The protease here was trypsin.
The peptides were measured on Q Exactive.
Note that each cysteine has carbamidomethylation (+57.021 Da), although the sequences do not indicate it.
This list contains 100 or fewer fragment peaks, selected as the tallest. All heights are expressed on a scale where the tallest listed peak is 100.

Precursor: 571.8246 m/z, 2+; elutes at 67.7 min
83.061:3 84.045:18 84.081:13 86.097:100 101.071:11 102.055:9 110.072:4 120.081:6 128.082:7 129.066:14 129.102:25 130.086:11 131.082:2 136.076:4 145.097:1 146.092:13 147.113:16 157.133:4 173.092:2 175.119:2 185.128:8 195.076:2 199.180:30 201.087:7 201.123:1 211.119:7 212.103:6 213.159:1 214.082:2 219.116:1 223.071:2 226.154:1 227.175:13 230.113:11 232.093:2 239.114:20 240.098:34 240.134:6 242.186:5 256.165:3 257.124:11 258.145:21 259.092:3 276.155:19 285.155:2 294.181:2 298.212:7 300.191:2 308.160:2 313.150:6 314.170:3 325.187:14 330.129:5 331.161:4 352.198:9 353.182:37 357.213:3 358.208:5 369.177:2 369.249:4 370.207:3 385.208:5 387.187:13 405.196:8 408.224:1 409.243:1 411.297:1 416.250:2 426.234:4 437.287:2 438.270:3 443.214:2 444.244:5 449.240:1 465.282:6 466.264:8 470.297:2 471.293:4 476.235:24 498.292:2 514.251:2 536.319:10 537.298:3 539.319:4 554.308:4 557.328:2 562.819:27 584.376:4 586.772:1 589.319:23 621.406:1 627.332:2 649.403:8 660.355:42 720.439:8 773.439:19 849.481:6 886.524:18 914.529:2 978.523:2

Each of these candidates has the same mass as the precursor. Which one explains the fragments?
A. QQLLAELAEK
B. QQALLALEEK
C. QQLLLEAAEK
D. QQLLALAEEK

D, sequence QQLLALAEEK. Totals of matched b and y ions: 8 for A, 6 for B, 7 for C and 10 for D.

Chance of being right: 99%
Explained peaks:
147.11 y1
276.16 y2
405.20 y3
476.24 y4
589.32 y5
660.36 y6
773.44 y7
886.52 y8
257.12 b2
370.21 b3
129.10 y1-H2O
130.09 y1-NH3
258.15 y2-H2O
387.19 y3-H2O
239.11 b2-H2O
240.10 b2-NH3
352.20 b3-H2O
353.18 b3-NH3
465.28 b4-H2O
466.26 b4-NH3
536.32 b5-H2O
537.30 b5-NH3
649.40 b6-H2O
720.44 b7-H2O
849.48 b8-H2O
978.52 b9-H2O
101.07 a1
562.82 prec-H2O^2
157.13 int LA-CO
173.09 int AE-CO
185.13 int LA
199.18 int LL-CO
201.09 int AE
227.18 int LL
256.17 int ALA
259.09 int EE
298.21 int LLA
314.17 int LAE
330.13 int AEE
369.25 int LALA
385.21 int ALAE
411.30 int LLAL
443.21 int LAEE
84.05 imm E-H2O
84.08 imm K-NH3
86.10 imm L/I
102.06 imm E